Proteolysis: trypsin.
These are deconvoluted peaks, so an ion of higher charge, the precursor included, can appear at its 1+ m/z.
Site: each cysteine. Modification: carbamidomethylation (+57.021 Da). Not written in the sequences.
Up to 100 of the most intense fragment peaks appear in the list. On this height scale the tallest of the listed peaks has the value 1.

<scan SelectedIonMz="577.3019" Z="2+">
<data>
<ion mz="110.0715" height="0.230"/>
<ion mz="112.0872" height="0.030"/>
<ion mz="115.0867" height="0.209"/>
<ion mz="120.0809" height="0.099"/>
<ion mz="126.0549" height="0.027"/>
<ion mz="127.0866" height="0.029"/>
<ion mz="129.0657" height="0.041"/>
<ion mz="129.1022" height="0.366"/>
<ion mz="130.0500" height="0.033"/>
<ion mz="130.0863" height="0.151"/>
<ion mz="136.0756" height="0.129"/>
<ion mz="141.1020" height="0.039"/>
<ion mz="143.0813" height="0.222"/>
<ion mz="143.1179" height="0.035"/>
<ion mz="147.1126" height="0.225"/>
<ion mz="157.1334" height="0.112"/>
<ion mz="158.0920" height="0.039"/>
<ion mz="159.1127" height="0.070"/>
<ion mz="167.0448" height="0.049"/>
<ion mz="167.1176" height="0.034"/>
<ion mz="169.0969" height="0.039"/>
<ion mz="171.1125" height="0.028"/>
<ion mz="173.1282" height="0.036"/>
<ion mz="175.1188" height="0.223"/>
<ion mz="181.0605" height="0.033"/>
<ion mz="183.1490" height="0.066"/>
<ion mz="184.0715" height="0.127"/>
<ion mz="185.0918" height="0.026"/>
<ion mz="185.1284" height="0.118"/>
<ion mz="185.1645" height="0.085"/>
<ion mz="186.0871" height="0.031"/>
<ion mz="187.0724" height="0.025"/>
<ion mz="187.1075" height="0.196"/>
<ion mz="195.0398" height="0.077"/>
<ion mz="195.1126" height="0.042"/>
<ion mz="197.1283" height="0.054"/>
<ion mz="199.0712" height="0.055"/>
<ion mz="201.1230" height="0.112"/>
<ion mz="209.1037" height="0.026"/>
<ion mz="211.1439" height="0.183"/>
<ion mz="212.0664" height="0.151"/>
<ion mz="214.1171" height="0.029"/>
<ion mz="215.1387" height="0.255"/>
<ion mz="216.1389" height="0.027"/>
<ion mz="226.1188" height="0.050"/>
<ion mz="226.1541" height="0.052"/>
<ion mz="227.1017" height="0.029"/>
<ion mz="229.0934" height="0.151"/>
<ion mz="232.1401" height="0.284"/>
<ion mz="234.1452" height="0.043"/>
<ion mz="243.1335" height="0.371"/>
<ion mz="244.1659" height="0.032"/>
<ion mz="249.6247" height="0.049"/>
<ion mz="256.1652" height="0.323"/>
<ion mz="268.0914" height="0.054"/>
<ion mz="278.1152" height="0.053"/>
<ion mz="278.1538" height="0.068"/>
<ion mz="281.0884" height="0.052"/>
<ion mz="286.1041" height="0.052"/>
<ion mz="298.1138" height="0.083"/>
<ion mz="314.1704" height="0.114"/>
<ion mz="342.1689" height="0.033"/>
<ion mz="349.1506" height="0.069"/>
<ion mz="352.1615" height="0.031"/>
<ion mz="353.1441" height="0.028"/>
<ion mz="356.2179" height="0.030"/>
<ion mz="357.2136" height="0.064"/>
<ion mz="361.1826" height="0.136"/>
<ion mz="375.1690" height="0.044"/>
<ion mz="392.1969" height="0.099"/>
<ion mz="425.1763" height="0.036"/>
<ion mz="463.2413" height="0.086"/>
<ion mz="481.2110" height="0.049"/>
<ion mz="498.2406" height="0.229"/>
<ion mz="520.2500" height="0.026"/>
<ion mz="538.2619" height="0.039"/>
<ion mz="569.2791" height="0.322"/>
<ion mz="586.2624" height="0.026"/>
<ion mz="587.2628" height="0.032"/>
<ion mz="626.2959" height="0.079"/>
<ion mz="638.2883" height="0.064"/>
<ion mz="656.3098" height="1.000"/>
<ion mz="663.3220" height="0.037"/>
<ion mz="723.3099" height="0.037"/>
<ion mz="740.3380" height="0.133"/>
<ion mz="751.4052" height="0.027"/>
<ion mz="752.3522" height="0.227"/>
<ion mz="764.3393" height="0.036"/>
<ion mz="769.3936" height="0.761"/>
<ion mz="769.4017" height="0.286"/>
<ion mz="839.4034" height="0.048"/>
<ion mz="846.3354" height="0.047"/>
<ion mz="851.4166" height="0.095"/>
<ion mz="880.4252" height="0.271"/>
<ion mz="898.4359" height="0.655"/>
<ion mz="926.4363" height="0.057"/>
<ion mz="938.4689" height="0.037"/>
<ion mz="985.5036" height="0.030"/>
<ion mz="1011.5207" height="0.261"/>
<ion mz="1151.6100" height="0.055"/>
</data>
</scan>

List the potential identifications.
{"AALELSAHEGR": "99%"}

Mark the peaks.
175.1188 y1+ | 232.1401 y2+ | 361.1826 y3+ | 498.2406 y4+ | 569.2791 y5+ | 656.3098 y6+ | 769.3936 y7+ | 898.4359 y8+ | 1011.5207 y9+ | 143.0813 b2+ | 256.1652 b3+ | 158.0920 y1-NH3+ | 481.2110 y4-NH3+ | 880.4252 y8-H2O+ | 115.0867 a2+ | 157.1334 AL-CO internal | 173.1282 LS-CO internal | 185.1284 AL internal | 187.0724 EG internal | 201.1230 LS internal | 209.1037 AH internal | 215.1387 LE-CO internal | 243.1335 LE internal | 314.1704 ALE internal | 356.2179 LEL internal | 425.1763 SAHE internal | 110.0715 immonium H | 112.0872 immonium R-NH3